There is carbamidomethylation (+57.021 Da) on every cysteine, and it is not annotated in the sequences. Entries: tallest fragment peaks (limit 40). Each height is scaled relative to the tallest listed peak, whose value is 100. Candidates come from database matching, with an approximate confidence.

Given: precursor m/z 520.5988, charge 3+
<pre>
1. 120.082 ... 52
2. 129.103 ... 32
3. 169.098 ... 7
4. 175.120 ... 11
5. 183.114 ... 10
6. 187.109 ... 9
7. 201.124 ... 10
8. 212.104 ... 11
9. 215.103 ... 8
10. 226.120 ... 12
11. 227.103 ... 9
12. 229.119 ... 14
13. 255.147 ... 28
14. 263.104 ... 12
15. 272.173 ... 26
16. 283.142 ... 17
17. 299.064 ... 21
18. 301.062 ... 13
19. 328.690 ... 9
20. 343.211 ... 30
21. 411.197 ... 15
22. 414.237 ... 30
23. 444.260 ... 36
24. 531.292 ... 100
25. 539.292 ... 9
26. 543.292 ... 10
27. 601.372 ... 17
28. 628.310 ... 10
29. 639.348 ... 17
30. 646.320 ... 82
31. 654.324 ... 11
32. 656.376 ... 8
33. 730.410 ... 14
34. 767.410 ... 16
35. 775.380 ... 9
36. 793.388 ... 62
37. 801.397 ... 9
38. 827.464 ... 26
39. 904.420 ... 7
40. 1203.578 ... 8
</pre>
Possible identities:
1. LDKPNAQFDSTAPR (near certain, 99%)
Molecular formula: C67H106N20O23 | Theoretical neutral mass: 1558.7740 Da | Intensity explained: 68% | Backbone bonds with an ion: 10 of 13 | From protein: Galactosylgalactosylxylosylprotein 3-beta-glucuronosyltransferase 3 (B3GAT3, O94766) | Measured neutral mass: 1558.775 Da | Stretches of unproven order: L1-D2, P4-A6
Explained peaks: y5+ (531.292), y6+ (646.320), y7+ (793.388), Imm-F (120.082), y4+ (444.260), y3+ (343.211), y2-NH3+ (255.147), y2+ (272.173), PNA internal (283.142), b6+ (639.348), b7+ (767.410), b2+ (229.119), FD internal (263.104), PN internal (212.104), y1+ (175.120), y6-H2O+ (628.310), a2+ (201.124), y7-H2O+ (775.380), y11+ (1203.578), y8-NH3+ (904.420), AP internal (169.098)

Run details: This one is from Homo sapiens. Method used for fragmentation: HCD.